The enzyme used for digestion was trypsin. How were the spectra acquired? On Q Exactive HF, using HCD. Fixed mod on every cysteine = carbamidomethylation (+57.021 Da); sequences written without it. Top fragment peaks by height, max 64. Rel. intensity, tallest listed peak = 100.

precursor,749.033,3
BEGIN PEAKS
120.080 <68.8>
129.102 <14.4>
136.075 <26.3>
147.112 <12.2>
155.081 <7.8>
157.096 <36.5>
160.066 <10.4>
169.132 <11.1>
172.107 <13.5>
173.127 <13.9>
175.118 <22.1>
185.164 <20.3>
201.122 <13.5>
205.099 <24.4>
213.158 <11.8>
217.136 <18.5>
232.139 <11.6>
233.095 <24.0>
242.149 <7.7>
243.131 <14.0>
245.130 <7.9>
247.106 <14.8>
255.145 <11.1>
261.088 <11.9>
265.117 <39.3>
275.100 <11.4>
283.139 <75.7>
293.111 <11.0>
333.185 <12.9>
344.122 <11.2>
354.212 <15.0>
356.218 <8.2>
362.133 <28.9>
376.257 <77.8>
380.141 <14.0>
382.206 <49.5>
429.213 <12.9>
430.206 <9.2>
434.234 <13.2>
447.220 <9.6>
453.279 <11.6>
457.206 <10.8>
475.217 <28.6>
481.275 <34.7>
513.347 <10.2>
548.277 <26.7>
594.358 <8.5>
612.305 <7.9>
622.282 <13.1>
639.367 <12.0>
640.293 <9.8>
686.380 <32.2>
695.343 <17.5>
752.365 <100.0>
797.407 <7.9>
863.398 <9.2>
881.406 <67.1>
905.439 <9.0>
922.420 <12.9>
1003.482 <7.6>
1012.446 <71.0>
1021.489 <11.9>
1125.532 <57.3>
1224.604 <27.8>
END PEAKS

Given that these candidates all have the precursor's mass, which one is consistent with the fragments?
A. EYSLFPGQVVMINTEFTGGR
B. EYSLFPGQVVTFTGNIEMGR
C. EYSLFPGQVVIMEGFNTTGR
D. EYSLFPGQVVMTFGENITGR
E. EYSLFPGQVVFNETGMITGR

Option C. The b and y ion matches total 10 for A, 9 for B, 16 for C, 11 for D and 10 for E.

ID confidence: secure, 99%
Peak annotations: 175.118 [y1+ +R], 232.139 [y2+ +G], 333.185 [y3+ +T], 434.234 [y4+ +T], 548.277 [y5+ +N], 695.343 [y6+ +F], 752.365 [y7+ +G], 881.406 [y8+ +E], 1012.446 [y9+ +M], 1125.532 [y10+ +I], 1224.604 [y11+ +V], 293.111 [b2+ +EY], 380.141 [b3+ +S], 640.293 [b5+ +LF], 922.420 [b8+ +PGQ], 1021.489 [b9+ +V], 863.398 [y8-H2O+], 275.100 [b2-H2O+], 362.133 [b3-H2O+], 475.217 [b4-H2O+], 622.282 [b5-H2O+], 1003.482 [b9-H2O+], 265.117 [a2+], 155.081 [int(PG)], 173.127 [int(SL-CO)], 185.164 [int(VI-CO)], 201.122 [int(SL)], 213.158 [int(VI)], 217.136 [int(IM-CO)], 233.095 [int(ME-CO)], 245.130 [int(IM)], 261.088 [int(ME)], 283.139 [int(PGQ)], 382.206 [int(PGQV)], 430.206 [int(FPGQ)], 481.275 [int(PGQVV)], 594.358 [int(PGQVVI)], 120.080 [immonium F], 136.075 [immonium Y]